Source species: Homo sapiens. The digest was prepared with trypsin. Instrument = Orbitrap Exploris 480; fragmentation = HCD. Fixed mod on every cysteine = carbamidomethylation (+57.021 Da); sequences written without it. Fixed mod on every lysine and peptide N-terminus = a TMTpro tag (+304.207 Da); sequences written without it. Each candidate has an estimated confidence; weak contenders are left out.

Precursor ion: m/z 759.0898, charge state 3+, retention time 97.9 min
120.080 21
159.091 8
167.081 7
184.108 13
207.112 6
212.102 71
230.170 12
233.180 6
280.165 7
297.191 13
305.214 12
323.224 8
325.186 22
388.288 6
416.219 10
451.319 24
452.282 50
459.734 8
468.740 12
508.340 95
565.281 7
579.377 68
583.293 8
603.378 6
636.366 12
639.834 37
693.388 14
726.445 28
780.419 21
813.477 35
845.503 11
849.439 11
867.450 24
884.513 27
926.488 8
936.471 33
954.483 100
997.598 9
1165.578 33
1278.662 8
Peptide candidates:
- FPSGSSSPNILASFAGK (very strong)
Molecular formula: C91[13C]14H165N21[15N]4O30 | Monoisotopic mass: 2274.2505 Da | Precursor error: -1.3 ppm | Intensity explained: 81% | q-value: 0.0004 | Protein's organism: Homo sapiens | Order not shown by the fragments: P2-S3, P8-N9
Assigned peaks: 120.080 = immonium F | 184.108 = internal-PN-28 | 212.102 = internal-PN | 305.214 = intact tag | 325.186 = internal-PNI | 451.319 = y1 | 452.282 = b1 | 508.340 = y2 | 579.377 = y3 | 636.366 = b3 | 693.388 = b4 | 726.445 = y4 | 780.419 = b5 | 813.477 = y5 | 849.439 = b6-18 | 867.450 = b6 | 884.513 = y6 | 926.488 = a7 | 936.471 = b7-18 | 954.483 = b7 | 997.598 = y7 | 1165.578 = b9 | 1278.662 = b10